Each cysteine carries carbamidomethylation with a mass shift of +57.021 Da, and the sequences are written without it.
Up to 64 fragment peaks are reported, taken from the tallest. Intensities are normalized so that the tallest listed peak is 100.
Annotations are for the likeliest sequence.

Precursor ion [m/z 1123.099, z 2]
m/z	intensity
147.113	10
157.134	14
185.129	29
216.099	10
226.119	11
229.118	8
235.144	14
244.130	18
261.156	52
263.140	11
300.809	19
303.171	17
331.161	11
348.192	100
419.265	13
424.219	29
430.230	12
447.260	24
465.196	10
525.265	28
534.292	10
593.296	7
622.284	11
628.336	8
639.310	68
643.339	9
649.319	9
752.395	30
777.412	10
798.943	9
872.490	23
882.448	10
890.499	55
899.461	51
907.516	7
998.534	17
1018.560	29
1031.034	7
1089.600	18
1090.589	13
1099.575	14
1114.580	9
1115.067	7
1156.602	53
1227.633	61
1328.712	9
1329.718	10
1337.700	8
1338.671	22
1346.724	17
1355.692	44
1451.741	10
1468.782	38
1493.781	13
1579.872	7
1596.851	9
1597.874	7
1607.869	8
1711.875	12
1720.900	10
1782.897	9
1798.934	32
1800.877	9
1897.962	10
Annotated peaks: 348.192 b3+, 639.310 y5+, 1227.633 y11+, 890.499 b8+, 1156.602 y10+, 261.156 y2+, 899.461 y7+, 1355.692 y12+, 1468.782 y13+, 1798.934 y16+, 752.395 y6+, 1018.560 b9+, 424.219 y3+, 185.129 b2+, 525.265 y4+, 447.260 b4+, 872.490 b8-H2O+, 1338.671 y12-NH3+, 244.130 y2-NH3+, 1089.600 b10+, 998.534 y8+, 1346.724 b13+, 235.144 int(YV-CO), 1099.575 y9+, 157.134 a2+, 1493.781 b14+, 419.265 a4+, 430.230 int(VSDK), 622.284 y5-NH3+, 263.140 int(YV), 331.161 int(SDK), 1451.741 y13-NH3+, 216.099 int(NT), 1329.718 b13-NH3+, 465.196 int(YVSD), 777.412 b7+, 882.448 y7-NH3+, 534.292 b5+, 147.113 y1+, 649.319 b6+, 1114.580 prec-NH3++, 1328.712 b13-H2O+, 798.943 y14++, 1337.700 y12-H2O+, 1031.034 y18++
Possible identities:
1) ALYVSDKLQAGTVFINTYNK - firm
Molecular formula: C103H161N25O31; Intensity explained: 85%; Cleavages seen: 18 of 19; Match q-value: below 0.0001; Precursor neutral mass: 2244.183 Da

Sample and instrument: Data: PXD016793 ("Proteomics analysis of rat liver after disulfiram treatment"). The biological source of the sample is Rattus norvegicus. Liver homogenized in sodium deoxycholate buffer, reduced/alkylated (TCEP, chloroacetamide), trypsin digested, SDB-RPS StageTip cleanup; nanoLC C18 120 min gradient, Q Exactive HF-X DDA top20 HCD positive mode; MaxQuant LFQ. Protein digestion was performed with trypsin. Spectra were acquired by HCD fragmentation.